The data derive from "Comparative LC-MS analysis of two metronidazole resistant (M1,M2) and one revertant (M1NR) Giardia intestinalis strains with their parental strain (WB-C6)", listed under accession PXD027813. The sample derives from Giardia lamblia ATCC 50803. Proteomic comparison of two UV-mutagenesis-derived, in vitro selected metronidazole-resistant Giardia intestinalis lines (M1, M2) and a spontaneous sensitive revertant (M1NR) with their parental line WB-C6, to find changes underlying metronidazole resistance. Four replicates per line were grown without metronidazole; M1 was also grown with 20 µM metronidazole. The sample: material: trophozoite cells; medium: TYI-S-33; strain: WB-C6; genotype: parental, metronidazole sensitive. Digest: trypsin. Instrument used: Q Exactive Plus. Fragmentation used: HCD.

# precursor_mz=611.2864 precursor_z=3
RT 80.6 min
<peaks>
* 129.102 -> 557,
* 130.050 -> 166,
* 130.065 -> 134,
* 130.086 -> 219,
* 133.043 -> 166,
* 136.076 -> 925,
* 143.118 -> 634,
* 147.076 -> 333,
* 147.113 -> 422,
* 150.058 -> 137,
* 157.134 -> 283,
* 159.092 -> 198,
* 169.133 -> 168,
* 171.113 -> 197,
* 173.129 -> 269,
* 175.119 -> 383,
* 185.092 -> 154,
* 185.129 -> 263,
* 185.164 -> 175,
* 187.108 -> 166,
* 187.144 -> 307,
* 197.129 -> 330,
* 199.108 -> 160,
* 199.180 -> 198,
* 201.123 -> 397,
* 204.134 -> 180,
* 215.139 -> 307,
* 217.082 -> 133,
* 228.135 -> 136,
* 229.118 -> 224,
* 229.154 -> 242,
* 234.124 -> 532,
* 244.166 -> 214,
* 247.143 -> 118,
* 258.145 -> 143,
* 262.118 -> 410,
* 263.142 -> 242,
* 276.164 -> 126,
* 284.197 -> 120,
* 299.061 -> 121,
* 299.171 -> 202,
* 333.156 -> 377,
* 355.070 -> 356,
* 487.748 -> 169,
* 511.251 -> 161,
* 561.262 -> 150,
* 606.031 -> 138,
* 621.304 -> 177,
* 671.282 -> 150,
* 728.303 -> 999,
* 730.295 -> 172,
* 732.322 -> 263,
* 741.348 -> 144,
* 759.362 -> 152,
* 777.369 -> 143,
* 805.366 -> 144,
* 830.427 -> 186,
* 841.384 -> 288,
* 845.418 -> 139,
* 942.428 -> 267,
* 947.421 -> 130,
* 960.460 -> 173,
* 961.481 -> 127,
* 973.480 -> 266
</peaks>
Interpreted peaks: y1 +K = 147.113, y2 +G = 204.134, y5 +GSY = 511.251, y6 +C[Carbamidomethyl] = 671.282, y7 +G = 728.303, y8 +I = 841.384, y9 +T = 942.428, b2 +NF = 262.118, b3 +A = 333.156, b5 +ID = 561.262, b7 +PT = 759.362, y1-H2O = 129.102, y1-NH3 = 130.086, y2-NH3 = 187.108, b7-H2O = 741.348, a2 = 234.124, imm(C(cam)) = 133.043, imm(Y) = 136.076
Candidate sequences: {"NFAIDPTMTIGC[Carbamidomethyl]GSYGK": "toss-up", "NFALDPTMTIGC[Carbamidomethyl]GSYGK": "toss-up"}
Measured neutral mass: 1830.837 Da